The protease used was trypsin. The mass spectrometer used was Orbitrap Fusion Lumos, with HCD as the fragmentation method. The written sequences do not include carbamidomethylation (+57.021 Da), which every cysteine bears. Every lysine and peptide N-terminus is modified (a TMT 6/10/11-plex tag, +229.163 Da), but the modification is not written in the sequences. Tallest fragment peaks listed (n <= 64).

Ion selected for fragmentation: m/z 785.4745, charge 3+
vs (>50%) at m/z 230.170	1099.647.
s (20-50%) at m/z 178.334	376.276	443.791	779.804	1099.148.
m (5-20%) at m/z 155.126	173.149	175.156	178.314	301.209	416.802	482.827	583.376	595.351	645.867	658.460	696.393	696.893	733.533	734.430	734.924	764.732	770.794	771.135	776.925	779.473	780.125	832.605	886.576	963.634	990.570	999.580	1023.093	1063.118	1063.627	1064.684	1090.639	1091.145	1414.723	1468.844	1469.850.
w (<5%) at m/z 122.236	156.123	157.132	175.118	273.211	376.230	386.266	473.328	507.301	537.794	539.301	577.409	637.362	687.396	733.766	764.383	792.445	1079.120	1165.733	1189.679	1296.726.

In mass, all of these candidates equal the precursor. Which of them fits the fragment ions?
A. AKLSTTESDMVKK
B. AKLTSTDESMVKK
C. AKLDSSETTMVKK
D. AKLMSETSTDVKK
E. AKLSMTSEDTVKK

The answer is C. Series b and y, matched ions: 9 for A, 9 for B, 19 for C, 7 for D and 7 for E.

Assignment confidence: 99%
Annotation: [(376.276, "y1"), (733.533, "y2"), (832.605, "y3"), (416.802, "y3 2+"), (963.634, "y4"), (1064.684, "y5"), (1165.733, "y6"), (583.376, "y6 2+"), (1468.844, "y9"), (734.924, "y9 2+"), (792.445, "y10 2+"), (301.209, "b1"), (658.460, "b2"), (886.576, "b4"), (443.791, "b4 2+"), (1189.679, "b7"), (595.351, "b7 2+"), (645.867, "b8 2+"), (696.393, "b9 2+"), (637.362, "b8-NH3 2+"), (687.396, "b9-H2O 2+"), (273.211, "a1"), (779.473, "parent-H2O 3+"), (779.804, "parent-NH3 3+"), (230.170, "intact tag"), (696.893, "b9 2+ isotope"), (1469.850, "y9 isotope")]